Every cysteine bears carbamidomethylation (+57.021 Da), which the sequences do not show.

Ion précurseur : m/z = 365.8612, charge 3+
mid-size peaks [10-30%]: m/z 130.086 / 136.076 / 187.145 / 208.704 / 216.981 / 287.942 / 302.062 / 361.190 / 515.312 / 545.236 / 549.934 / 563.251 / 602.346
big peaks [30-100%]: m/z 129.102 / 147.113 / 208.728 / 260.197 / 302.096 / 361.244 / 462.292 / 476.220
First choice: KMTDSATTLK [99%]
PTMs: none | Formula: C45H82N12O17S | Calculated monoisotopic mass: 1094.5642 Da | Precursor mass error: -2.2 ppm | Intensity explained: 63% | Bonds covered: 7 of 9 | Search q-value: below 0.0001 | Species: Liquorilactobacillus hordei | Order not shown by the fragments: K1-T3
Explained peaks:
y1-H2O 129.102
y1-NH3 130.086
y1 147.113
y2 260.197
b3 361.190
y3 361.244
y4 462.292
b4 476.220
y5-H2O 515.312
b5-H2O 545.236
b5 563.251
y6-H2O 602.346

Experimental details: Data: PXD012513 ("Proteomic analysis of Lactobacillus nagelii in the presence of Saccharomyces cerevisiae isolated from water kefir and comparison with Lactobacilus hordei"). Sample conditions: organism: Liquorilactobacillus hordei; strain: TMW 1.1822; material: whole culture cells; treatment: none (single culture); time: 10 hour; medium: water kefir medium. Proteolysis: trypsin. Peptides were fragmented with HCD and the spectra were recorded on Q Exactive HF.